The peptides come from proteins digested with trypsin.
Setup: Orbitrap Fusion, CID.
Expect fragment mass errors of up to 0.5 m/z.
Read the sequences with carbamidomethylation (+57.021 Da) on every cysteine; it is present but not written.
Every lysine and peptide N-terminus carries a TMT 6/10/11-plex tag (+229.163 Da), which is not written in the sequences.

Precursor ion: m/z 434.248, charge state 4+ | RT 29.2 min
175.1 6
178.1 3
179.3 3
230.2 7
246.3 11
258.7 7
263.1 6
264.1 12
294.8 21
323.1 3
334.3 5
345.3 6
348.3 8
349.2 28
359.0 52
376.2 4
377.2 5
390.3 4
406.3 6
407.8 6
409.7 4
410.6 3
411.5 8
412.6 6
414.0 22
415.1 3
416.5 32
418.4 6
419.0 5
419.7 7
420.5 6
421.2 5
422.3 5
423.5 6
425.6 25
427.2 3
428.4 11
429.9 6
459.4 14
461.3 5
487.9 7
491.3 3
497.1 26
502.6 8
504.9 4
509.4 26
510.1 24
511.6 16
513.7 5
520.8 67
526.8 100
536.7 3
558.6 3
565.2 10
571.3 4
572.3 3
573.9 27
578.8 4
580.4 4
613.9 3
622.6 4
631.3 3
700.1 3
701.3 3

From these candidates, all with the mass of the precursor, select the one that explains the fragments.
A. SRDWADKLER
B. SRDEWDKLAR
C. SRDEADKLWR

Answer B: SRDEWDKLAR. Match counts for b and y ions: 8 for A, 12 for B and 9 for C.

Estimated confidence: probable
Peak labels: 175.1 y1; 246.3 y2; 294.8 b3++; 359.0 y3 or y4++; 416.5 y5++; 459.4 b7+++; 497.1 b8+++; 509.4 y6++; 510.1 b6++; 520.8 b9+++; 573.9 y7++